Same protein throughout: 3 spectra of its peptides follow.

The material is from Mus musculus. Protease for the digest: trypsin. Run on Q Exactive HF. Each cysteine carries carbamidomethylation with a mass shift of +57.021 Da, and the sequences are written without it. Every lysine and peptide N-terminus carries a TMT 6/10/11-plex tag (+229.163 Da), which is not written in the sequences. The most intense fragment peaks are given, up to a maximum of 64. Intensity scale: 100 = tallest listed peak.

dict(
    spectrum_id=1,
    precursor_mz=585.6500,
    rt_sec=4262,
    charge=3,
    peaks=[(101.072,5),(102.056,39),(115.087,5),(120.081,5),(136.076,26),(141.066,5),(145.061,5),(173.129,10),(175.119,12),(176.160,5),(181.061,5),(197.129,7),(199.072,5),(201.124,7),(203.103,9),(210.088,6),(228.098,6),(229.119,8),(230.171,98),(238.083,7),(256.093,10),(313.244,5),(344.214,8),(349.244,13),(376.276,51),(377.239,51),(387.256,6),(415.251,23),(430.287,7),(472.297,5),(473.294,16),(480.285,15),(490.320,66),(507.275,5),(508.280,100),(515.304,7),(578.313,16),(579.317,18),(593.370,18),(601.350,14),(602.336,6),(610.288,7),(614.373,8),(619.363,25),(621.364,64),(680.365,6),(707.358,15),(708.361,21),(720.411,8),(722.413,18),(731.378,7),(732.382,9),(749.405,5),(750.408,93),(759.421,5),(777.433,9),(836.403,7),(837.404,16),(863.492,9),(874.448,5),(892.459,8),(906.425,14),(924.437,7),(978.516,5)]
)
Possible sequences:
1. FMIELDGTENK (90%)
Assigned peaks: imm(E) (102.056) | imm(F) (120.081) | int(LD-CO) (201.124) | int(LD) (229.119) | tag ion (230.171) | a1 (349.244) | y1 (376.276) | b1 (377.239) | y2-NH3 (473.294) | a2 (480.285) | y2 (490.320) | b2 (508.280) | a3 (593.370) | y3-H2O (601.350) | y3-NH3 (602.336) | y3 (619.363) | b3 (621.364) | y4 (720.411) | a4 (722.413) | b4 (750.408) | y5-H2O (759.421) | y5 (777.433) | b5 (863.492) | y6-H2O (874.448) | y6 (892.459) | b6 (978.516)

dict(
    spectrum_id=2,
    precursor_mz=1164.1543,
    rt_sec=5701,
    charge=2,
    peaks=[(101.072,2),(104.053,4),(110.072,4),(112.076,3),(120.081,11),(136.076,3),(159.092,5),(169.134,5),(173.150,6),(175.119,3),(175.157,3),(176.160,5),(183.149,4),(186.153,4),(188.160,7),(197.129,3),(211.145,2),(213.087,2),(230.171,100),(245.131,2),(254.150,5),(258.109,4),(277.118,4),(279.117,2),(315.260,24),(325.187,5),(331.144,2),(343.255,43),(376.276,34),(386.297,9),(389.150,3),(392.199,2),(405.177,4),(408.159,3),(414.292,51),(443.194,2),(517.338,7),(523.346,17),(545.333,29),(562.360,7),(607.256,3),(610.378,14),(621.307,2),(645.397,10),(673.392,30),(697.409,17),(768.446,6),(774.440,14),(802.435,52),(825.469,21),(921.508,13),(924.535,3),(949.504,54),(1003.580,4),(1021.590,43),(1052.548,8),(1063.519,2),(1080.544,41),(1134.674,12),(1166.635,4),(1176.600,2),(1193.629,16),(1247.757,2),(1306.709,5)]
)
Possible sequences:
1. LAMQEFMILPVGASSFK (99%)
Assigned peaks: imm(Q) (101.072) | imm(M) (104.053) | imm(F) (120.081) | int(PV-CO) (169.134) | int(LP-CO) (183.149) | int(PV) (197.129) | int(LP) (211.145) | tag ion (230.171) | int(MI) (245.131) | int(PVG) (254.150) | int(QE) (258.109) | int(EF) (277.118) | int(FM) (279.117) | a1 (315.260) | int(PVGA) (325.187) | int(AMQ) (331.144) | b1 (343.255) | y1 (376.276) | a2 (386.297) | int(MQE) (389.150) | int(FMI) (392.199) | int(QEF) (405.177) | int(EFM) (408.159) | b2 (414.292) | a3 (517.338) | y2 (523.346) | b3 (545.333) | y3 (610.378) | a4 (645.397) | b4 (673.392) | y4 (697.409) | y5 (768.446) | a5 (774.440) | b5 (802.435) | y6 (825.469) | a6 (921.508) | y7 (924.535) | b6 (949.504) | y8-H2O (1003.580) | y8 (1021.590) | a7 (1052.548) | b7-NH3 (1063.519) | b7 (1080.544) | y9 (1134.674) | b8-NH3 (1176.600) | b8 (1193.629) | y10 (1247.757) | b9 (1306.709)

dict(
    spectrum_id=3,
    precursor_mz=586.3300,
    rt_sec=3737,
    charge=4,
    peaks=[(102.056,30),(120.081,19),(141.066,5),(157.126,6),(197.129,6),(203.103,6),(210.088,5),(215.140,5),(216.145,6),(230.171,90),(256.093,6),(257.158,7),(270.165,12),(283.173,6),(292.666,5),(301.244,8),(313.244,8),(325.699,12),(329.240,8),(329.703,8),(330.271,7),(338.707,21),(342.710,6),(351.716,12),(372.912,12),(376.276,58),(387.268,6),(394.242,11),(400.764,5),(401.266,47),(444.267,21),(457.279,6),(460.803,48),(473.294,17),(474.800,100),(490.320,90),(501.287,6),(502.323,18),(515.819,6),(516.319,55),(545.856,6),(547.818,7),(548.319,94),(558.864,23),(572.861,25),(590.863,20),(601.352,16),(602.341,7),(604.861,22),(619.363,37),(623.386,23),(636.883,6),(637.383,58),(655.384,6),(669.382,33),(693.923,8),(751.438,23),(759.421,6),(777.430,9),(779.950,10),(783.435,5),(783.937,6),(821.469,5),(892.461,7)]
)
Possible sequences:
1. VDKFM(+15.99)IELDGTENK (99%)
Assigned peaks: imm(E) (102.056) | imm(F) (120.081) | tag ion (230.171) | a1 (301.244) | b1 (329.240) | y1 (376.276) | b3 2+ (401.266) | b2 (444.267) | y2-NH3 (473.294) | b4 2+ (474.800) | y2 (490.320) | b5 2+ (548.319) | y3-H2O (601.352) | y3-NH3 (602.341) | b6 2+ (604.861) | y3 (619.363) | b7 2+ (669.382) | y5-H2O (759.421) | y5 (777.430) | b9 2+ (783.435) | b9 2+ isotope (783.937) | y6 (892.461)

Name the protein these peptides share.
Beta-enolase (Eno3, P21550).

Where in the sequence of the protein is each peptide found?
VDKFMIELDGTENK (90-103), FMIELDGTENK (93-103), LAMQEFMILPVGASSFK (163-179).

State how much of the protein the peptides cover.
Together they cover 31 out of 434 residues (7%).